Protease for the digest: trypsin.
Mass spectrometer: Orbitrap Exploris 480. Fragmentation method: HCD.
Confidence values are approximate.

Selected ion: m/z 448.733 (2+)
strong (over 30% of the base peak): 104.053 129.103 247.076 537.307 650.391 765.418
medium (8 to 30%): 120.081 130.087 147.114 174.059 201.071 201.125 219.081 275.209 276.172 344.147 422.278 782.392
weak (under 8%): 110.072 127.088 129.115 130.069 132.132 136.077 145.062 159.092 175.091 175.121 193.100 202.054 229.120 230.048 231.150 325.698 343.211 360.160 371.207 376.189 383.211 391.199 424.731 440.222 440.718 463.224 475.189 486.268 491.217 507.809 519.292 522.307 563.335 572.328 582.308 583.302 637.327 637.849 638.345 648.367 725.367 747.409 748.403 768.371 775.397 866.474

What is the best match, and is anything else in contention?
MDIDFKK, probability 99%

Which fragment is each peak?
147.114 -> y1 +K, 275.209 -> y2 +K, 422.278 -> y3 +F, 537.307 -> y4 +D, 650.391 -> y5 +I, 325.698 -> y5^2+, 765.418 -> y6 +D, 383.211 -> y6^2+, 247.076 -> b2 +MD, 360.160 -> b3 +I, 475.189 -> b4 +D, 129.103 -> y1-18, 130.087 -> y1-17, 519.292 -> y4-18, 747.409 -> y6-18, 219.081 -> a2, 440.222 -> prec-17^2+, 201.125 -> internal DI-28, 229.120 -> internal DI, 276.172 -> internal FK, 344.147 -> internal DID, 376.189 -> internal IDF, 391.199 -> internal DFK, 491.217 -> internal DIDF, 104.053 -> M immonium, 120.081 -> F immonium

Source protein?
Hsp20/alpha crystallin family protein (C3Y92_06030, A0A4V0YQM5, Solidesulfovibrio carbinolicus), residues 1 to 7.

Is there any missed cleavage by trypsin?
missed=1; after K6.